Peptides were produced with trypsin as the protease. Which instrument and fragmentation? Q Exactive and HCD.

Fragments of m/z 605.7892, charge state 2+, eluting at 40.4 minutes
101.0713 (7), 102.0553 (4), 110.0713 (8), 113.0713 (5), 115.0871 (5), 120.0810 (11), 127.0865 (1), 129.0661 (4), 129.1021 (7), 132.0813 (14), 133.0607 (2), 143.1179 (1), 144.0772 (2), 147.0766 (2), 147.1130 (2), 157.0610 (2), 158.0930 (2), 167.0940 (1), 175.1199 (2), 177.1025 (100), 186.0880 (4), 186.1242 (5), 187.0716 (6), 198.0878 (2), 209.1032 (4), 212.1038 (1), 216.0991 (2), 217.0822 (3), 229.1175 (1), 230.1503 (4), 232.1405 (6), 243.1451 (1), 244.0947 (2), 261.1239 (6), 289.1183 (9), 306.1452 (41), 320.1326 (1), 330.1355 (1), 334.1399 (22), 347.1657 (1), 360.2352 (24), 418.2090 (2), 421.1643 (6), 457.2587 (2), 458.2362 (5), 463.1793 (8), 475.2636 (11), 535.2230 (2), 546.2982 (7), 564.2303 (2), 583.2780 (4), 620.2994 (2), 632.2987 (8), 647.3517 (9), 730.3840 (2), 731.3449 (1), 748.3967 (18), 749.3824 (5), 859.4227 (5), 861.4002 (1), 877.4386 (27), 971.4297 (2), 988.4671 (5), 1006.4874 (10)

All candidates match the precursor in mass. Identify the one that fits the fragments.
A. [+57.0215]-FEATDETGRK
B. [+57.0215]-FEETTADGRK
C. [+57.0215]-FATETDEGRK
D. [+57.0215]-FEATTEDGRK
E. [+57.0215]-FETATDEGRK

B, peptide [+57.0215]-FEETTADGRK. Series b and y, matched ions: 5 for A, 11 for B, 3 for C, 6 for D and 5 for E.

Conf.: 90%
Peaks accounted for: 102.06 = imm E; 120.08 = imm F; 129.10 = y1-H2O+; 147.11 = y1+; 177.10 = a1+; 187.07 = internal-AD; 244.09 = internal-ADG; 306.15 = a2+; 334.14 = b2+; 360.24 = y3+; 458.24 = y4-NH3+; 463.18 = b3+; 475.26 = y4+; 546.30 = y5+; 564.23 = b4+; 647.35 = y6+; 730.38 = y7-H2O+; 748.40 = y7+; 859.42 = y8-H2O+; 877.44 = y8+; 988.47 = y9-H2O+; 1006.49 = y9+